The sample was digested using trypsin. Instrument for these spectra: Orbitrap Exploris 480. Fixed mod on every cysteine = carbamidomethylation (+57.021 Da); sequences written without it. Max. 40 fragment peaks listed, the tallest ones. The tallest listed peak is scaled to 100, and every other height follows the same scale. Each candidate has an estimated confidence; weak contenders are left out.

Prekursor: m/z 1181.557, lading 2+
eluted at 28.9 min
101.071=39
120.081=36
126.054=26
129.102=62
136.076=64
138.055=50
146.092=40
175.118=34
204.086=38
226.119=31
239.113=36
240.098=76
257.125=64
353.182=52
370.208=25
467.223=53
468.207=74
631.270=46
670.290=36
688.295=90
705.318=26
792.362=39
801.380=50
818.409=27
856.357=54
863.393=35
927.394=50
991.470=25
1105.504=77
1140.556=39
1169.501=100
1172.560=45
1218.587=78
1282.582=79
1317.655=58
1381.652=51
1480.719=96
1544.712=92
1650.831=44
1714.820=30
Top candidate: QQLDYGIYVINQAGESM(ox)FNR (very strong)
Backbone bonds with an ion: 12 of 19
Measured neutral mass: 2361.099 Da
Annotation: {"a1": 101.071, "immonium F": 120.081, "immonium Y": 136.076, "y1": 175.118, "b2-H2O": 239.113, "b2-NH3": 240.098, "b2": 257.125, "b3-NH3": 353.182, "b3": 370.208, "b4-H2O": 467.223, "b4-NH3": 468.207, "b5-NH3": 631.270, "y5": 670.290, "b6-NH3": 688.295, "b6": 705.318, "y7-CH4SO": 792.362, "b7-NH3": 801.380, "b7": 818.409, "y7": 856.357, "y8-CH4SO": 863.393, "y8": 927.394, "y10-CH4SO": 1105.504, "y10": 1169.501, "p-H2O 2+": 1172.560, "y11-CH4SO": 1218.587, "y11": 1282.582, "y12-CH4SO": 1317.655, "y12": 1381.652, "y13-CH4SO": 1480.719, "y13": 1544.712, "y15": 1714.820}